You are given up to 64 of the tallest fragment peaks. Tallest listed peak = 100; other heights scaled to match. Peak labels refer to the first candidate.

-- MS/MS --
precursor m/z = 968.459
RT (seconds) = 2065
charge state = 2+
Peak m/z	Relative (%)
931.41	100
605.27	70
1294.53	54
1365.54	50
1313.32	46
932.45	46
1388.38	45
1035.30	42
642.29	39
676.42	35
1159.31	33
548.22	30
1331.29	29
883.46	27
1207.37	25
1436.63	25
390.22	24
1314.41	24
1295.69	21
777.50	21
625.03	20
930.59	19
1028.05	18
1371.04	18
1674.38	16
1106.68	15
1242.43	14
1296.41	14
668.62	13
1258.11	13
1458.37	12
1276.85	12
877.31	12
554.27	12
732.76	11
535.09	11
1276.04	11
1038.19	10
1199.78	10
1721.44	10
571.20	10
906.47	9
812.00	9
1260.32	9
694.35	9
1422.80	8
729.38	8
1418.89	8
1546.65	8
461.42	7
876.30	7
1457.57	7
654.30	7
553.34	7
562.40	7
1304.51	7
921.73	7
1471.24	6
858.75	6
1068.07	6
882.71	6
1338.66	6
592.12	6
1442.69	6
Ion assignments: 390.22 y_3, 461.42 y_4, 548.22 y_5, 605.27 y_6, 676.42 y_7, 777.50 y_8, 906.47 y_9, 1035.30 y_10, 1106.68 y_11, 1207.37 y_12, 1294.53 y_13, 1365.54 y_14, 1436.63 y_15, 876.30 y_18++, 571.20 b_6, 642.29 b_7, 729.38 b_8, 1159.31 b_12, 1260.32 b_13, 1388.38 b_15, 1546.65 b_17, 553.34 b_6-H2O, 554.27 b_6-NH3, 883.46 b_10-H2O, 1242.43 b_13-H2O, 1457.57 b_16-H2O, 1295.69 y_13 isotope
Proposed peptide: (+57.02)-AGNSLAASTAEETAGSAQSR
Estimated probability: 0.60
Measured neutral mass: 1934.903 Da

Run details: Material from Mus musculus was analysed. Conditions of this sample: material: heart ventricle lysate. Enzyme: trypsin. Fragment spectra were generated by CID and measured on LTQ Orbitrap Discovery. Expect fragment mass errors of up to 0.5 m/z.